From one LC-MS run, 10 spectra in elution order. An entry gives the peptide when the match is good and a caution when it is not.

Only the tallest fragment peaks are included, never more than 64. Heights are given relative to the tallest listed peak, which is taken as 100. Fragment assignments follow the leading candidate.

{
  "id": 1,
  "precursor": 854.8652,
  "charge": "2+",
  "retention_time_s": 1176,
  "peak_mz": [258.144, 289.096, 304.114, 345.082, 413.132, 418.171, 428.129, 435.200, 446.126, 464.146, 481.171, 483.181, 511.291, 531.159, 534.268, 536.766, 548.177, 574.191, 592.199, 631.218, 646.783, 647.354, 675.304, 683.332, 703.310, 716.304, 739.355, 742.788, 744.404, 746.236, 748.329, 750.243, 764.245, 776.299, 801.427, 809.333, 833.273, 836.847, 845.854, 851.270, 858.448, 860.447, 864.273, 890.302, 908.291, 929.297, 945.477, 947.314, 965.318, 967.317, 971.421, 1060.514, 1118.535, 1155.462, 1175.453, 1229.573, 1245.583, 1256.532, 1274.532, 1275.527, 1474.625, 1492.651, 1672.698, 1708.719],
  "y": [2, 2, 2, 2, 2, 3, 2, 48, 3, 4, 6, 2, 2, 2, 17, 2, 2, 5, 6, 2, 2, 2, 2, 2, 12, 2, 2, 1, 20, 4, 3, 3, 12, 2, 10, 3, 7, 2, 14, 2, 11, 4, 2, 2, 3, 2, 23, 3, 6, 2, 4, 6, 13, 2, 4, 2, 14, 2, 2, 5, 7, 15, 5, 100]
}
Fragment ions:
435.200,y(3)
534.268,y(4)
647.354,y(5)
744.404,y(6)
801.427,y(7)
858.448,y(8)
945.477,y(9)
1060.514,y(10)
1245.583,y(12)
703.310,y(13)++
1492.651,y(14)
304.114,b(3)
464.146,b(4)
592.199,b(5)
764.245,b(7)
851.270,b(8)
908.291,b(9)
965.318,b(10)
1175.453,b(12)
1274.532,b(13)
258.144,y(2)-NH3
418.171,y(3)-NH3
1474.625,y(14)-H2O
446.126,b(4)-H2O
574.191,b(5)-H2O
631.218,b(6)-H2O
746.236,b(7)-H2O
833.273,b(8)-H2O
890.302,b(9)-H2O
947.314,b(10)-H2O
1256.532,b(13)-H2O
845.854,prec-H2O++
1708.719,prec
289.096,internal C(+57.02)Q
What it could be:
- TDSC(+57.02)QGDSGGPLVC(+57.02)QK (0.99)
Molecular formula: C66H109N21O28S2

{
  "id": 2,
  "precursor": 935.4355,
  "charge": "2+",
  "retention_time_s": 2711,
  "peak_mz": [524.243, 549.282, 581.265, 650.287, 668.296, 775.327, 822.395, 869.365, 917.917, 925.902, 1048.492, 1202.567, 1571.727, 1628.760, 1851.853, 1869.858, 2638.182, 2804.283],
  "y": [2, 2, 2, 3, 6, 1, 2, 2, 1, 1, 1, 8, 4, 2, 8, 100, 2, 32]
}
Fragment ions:
549.282,y(5)
822.395,y(7)
1048.492,y(9)
1202.567,y(11)
1571.727,y(15)
1628.760,y(16)
524.243,b(6)
581.265,b(7)
668.296,b(8)
650.287,b(8)-H2O
1869.858,prec
What it could be:
- GPSGPQGSPGPEC(+57.02)ISDSLK (0.90)
Molecular formula: C77H124N22O30S

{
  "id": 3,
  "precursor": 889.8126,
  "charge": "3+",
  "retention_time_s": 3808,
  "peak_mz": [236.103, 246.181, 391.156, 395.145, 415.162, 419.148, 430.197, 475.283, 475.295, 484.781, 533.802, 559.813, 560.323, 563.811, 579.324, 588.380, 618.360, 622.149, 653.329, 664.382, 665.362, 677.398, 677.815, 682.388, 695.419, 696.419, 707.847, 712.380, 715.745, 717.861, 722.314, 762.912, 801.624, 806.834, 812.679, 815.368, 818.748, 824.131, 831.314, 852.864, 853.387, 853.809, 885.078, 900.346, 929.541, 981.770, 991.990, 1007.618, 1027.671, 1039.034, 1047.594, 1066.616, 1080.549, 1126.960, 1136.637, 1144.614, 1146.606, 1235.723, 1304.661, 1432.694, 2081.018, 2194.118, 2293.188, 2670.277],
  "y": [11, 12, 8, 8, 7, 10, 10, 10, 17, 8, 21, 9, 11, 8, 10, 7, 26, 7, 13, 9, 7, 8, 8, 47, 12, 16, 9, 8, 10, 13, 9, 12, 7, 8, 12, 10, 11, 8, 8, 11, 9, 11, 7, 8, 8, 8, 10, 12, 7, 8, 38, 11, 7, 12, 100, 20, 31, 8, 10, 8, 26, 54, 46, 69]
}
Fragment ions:
246.181,y(2)
1144.614,y(10)
1304.661,y(11)
1432.694,y(12)
695.419,b(6)
1136.637,b(11)
1235.723,b(12)
618.360,b(12)++
682.388,b(13)++
2081.018,b(19)
2194.118,b(20)
2293.188,b(21)
563.811,y(10)-H2O++
707.847,y(12)-H2O++
677.398,b(6)-H2O
1047.594,b(10)-H2O
559.813,b(11)-H2O++
What it could be:
- LRQPVTPSSVAVQC(+57.02)SENQVLVEVK (0.90)
Molecular formula: C114H195N33O38S; Source protein: Zona pellucida sperm-binding protein 3 (LOC109058316, A0A9Q9Z113); Residues: 110-133

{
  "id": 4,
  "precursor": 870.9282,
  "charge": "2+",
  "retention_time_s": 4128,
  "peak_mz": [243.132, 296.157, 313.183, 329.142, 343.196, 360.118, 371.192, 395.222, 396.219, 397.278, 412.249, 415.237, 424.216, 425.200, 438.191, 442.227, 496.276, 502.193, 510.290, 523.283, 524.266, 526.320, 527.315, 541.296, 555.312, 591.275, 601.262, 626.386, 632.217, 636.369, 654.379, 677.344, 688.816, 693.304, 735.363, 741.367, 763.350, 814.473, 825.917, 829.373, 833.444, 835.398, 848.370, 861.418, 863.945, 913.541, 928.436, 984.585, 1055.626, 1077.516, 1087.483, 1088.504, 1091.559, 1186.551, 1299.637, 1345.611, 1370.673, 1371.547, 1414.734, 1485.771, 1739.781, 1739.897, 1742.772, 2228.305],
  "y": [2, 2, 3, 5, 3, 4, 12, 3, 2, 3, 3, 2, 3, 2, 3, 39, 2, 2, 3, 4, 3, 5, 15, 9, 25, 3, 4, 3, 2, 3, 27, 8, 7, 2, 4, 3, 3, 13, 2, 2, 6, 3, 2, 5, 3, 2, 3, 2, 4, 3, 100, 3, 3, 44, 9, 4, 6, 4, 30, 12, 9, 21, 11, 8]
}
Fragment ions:
1087.483,y(8)
1186.551,y(9)
1299.637,y(10)
1370.673,y(11)
243.132,b(2)
371.192,b(3)
442.227,b(4)
555.312,b(5)
654.379,b(6)
424.216,b(4)-H2O
425.200,b(4)-NH3
636.369,b(6)-H2O
343.196,a(3)
527.315,a(5)
626.386,a(6)
313.183,internal QAI
329.142,internal EQA
What it could be:
- LEQAIVPIEC(+57.02)YYSR (0.90)
Molecular formula: C78H121N19O24S

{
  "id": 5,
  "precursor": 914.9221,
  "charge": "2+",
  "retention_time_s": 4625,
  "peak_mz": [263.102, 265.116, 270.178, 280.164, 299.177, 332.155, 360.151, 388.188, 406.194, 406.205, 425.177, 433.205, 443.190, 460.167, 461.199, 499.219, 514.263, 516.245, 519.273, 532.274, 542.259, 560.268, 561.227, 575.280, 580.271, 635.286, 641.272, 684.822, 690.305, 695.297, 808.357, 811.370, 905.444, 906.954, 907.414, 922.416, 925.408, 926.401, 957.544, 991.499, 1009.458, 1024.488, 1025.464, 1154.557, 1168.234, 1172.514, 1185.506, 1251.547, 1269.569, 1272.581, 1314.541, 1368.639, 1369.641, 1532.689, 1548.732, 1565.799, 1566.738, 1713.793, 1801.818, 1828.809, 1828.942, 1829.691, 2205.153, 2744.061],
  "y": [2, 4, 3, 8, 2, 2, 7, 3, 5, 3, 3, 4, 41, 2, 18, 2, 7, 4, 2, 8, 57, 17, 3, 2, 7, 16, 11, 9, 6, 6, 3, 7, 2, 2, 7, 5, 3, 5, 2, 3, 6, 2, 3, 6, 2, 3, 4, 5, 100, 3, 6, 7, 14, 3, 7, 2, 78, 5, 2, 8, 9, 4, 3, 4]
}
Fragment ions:
433.205,y(4)
580.271,y(5)
695.297,y(6)
922.416,y(8)
1009.458,y(9)
1172.514,y(10)
1269.569,y(11)
635.286,y(11)++
1368.639,y(12)
684.822,y(12)++
1566.738,y(14)
1713.793,y(15)
263.102,b(2)
360.151,b(3)
461.199,b(4)
560.268,b(5)
907.414,b(8)
1251.547,y(11)-H2O
1548.732,y(14)-H2O
443.190,b(4)-H2O
542.259,b(5)-H2O
332.155,a(3)
532.274,a(5)
575.280,internal PYSNL
690.305,internal PYSNLD
What it could be:
- DFPTVPYSNLDFNDGK (0.99)
Molecular formula: C83H117N19O28

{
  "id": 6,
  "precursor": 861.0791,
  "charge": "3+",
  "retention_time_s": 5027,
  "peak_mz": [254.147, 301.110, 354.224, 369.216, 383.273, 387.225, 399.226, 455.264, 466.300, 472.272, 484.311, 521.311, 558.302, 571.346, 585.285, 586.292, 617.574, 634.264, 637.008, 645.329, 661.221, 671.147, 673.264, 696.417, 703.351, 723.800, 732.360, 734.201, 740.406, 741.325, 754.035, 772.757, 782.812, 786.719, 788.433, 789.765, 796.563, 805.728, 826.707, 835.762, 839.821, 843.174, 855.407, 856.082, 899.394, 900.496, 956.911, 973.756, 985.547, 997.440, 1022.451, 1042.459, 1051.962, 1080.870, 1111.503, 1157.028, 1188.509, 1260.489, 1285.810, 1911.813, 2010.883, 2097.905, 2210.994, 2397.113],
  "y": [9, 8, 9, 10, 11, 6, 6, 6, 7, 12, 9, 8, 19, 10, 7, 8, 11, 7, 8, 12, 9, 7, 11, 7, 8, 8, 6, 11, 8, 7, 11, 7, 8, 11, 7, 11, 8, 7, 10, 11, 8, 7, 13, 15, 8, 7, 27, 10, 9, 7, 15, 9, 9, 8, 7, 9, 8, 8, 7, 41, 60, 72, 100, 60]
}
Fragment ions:
585.285,y(5)
1022.451,y(9)
634.264,y(11)++
1911.813,y(17)
2010.883,y(18)
2097.905,y(19)
2210.994,y(20)
2397.113,y(22)
484.311,b(5)
571.346,b(6)
997.440,y(18)-NH3++
254.147,b(3)-H2O
466.300,b(5)-H2O
855.407,prec-NH3+++
387.225,internal SVLS
What it could be:
- ALSVLSVDMLVADNMDAHNTSSYK (0.90)
Molecular formula: C109H177N29O39S2

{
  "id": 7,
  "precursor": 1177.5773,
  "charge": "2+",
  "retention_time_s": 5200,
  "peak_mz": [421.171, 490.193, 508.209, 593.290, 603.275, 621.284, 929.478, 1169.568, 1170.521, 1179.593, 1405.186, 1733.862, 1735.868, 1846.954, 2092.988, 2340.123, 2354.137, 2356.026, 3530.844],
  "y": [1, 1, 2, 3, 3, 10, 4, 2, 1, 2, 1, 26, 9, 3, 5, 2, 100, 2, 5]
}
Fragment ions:
1733.862,y(15)
1846.954,y(16)
508.209,b(5)
621.284,b(6)
490.193,b(5)-H2O
603.275,b(6)-H2O
593.290,a(6)
2354.137,prec
421.171,internal SFGE
What it could be:
- SSFGEIPPLPVETC(+57.02)NGYFIAR (0.60)

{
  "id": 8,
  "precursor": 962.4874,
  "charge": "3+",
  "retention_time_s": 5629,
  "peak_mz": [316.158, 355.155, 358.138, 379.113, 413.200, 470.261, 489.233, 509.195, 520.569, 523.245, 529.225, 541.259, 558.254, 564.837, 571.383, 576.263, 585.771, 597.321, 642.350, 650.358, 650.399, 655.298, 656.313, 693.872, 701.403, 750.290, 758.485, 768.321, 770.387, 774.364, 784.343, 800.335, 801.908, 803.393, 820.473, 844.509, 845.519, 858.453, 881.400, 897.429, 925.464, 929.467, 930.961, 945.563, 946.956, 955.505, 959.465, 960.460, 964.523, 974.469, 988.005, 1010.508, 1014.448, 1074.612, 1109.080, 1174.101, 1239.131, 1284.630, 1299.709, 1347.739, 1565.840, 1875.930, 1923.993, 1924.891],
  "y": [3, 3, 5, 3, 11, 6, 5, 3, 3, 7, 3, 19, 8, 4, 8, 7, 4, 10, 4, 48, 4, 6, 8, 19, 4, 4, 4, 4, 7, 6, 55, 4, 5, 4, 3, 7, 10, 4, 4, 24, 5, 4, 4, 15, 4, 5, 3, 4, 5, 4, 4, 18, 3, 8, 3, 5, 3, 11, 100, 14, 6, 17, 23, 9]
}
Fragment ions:
571.383,y(5)
844.509,y(8)
945.563,y(9)
1074.612,y(10)
1299.709,y(12)
650.358,y(12)++
693.872,y(13)++
801.908,y(15)++
858.453,y(16)++
1875.930,y(17)
413.200,b(4)
541.259,b(5)
655.298,b(6)
784.343,b(7)
897.429,b(8)
1010.508,b(9)
929.467,y(17)-H2O++
523.245,b(5)-H2O
470.261,internal NELI
What it could be:
- (-17.03)-QSITQNELIC(+57.02)LTDSPQETSVSLTLPK (0.99)
Molecular formula: C123H205N31O46S

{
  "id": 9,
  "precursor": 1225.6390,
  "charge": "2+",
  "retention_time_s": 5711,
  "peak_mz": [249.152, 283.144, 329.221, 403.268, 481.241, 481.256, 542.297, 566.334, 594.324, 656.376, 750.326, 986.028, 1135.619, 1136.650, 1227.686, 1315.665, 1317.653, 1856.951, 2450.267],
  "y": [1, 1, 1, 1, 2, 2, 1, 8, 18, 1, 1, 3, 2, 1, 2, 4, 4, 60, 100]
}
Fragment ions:
1315.665,y(12)
1856.951,y(17)
481.241,b(4)
594.324,b(5)
1135.619,b(10)
566.334,a(5)
2450.267,prec
542.297,internal PPSFI
What it could be:
- YGFLLPPSFIPQAC(+57.02)NEALLATK (0.60)

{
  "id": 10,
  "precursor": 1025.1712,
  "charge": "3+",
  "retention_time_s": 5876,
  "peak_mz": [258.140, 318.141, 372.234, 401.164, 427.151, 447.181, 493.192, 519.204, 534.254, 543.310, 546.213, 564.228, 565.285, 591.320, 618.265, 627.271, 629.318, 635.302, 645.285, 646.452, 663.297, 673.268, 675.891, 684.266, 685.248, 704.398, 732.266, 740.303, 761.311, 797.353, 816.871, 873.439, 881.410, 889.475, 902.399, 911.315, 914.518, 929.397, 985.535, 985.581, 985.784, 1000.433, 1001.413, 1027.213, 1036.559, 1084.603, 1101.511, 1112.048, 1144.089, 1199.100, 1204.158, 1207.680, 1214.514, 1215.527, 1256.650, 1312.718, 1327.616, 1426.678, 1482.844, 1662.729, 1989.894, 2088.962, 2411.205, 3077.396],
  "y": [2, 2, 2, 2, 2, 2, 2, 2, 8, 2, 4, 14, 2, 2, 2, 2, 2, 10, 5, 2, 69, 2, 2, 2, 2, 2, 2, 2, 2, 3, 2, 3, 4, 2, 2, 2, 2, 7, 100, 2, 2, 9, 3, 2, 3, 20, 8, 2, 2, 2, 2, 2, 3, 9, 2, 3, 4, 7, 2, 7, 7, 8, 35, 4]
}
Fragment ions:
591.320,y(5)
704.398,y(6)
985.535,y(9)
1084.603,y(10)
1312.718,y(12)
2411.205,y(22)
493.192,b(4)
564.228,b(5)
663.297,b(6)
873.439,b(8)
1662.729,b(15)
1989.894,b(18)
2088.962,b(19)
546.213,b(5)-H2O
645.285,b(6)-H2O
635.302,a(6)
What it could be:
- EAEYAVPIQDC(+57.02)SDIAVDIVPPSLEAMLK (0.90)
Molecular formula: C135H217N31O46S2

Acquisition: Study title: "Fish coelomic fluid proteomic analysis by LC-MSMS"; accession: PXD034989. The study characterises the proteome of rainbow trout coelomic fluid and looks for proteins that explain why salmonid eggs stay viable after ovulation. Coelomic fluid from three salmonid species was compared with ovarian fluid from non-salmonid fishes. Rainbow trout coelomic fluid was also fractionated by gel filtration and anion exchange, and the fractions that preserved egg viability were analysed. Proteolysis: trypsin. Data were collected on timsTOF Pro.